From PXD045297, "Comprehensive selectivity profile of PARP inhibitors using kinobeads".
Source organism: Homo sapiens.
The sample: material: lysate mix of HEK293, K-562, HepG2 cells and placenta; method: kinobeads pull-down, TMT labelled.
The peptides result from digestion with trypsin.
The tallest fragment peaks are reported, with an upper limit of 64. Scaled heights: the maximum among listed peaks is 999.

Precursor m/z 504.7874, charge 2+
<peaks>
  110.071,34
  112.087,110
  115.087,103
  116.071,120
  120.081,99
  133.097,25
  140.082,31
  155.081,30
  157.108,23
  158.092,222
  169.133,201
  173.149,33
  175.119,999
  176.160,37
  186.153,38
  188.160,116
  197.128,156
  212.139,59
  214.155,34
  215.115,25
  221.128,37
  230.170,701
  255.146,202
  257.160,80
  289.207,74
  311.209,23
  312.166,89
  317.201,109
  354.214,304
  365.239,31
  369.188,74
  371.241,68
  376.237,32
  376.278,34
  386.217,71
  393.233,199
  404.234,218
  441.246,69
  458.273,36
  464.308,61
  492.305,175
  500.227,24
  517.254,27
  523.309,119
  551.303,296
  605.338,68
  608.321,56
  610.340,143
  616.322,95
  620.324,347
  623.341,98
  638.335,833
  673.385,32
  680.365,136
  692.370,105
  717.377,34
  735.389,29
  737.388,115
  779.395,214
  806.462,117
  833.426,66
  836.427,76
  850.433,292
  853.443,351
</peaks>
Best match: [TMT6plex]-SSFSPVR
Match confidence: almost certain, 99%
Close rivals: none close
Molecular formula: C42[13C]4H74N11[15N]O13
Monoisotopic mass: 1007.5603 Da
Precursor error: -0.0 ppm
Matched intensity: 62%
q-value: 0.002
From protein: Wee1-like protein kinase (WEE1, P30291)
Termini: one end was not made by the enzyme
Matched peaks: y1 175.119, y3 371.241, y4 458.273, y5 605.338, y6 692.370, b1 317.201, b2 404.234, b3 551.303, b4 638.335, b5 735.389, y1-H2O 157.108, y1-NH3 158.092, y2-NH3 257.160, y3-NH3 354.214, y4-NH3 441.246, y4-NH3++ 221.128, b4-H2O 620.324, b5-H2O 717.377, a1 289.207, a2 376.237, a3 523.309, a4 610.340, int PV-CO 169.133, int PV 197.128, Imm-R-NH3 112.087, Imm-F 120.081, cleaved tag 230.170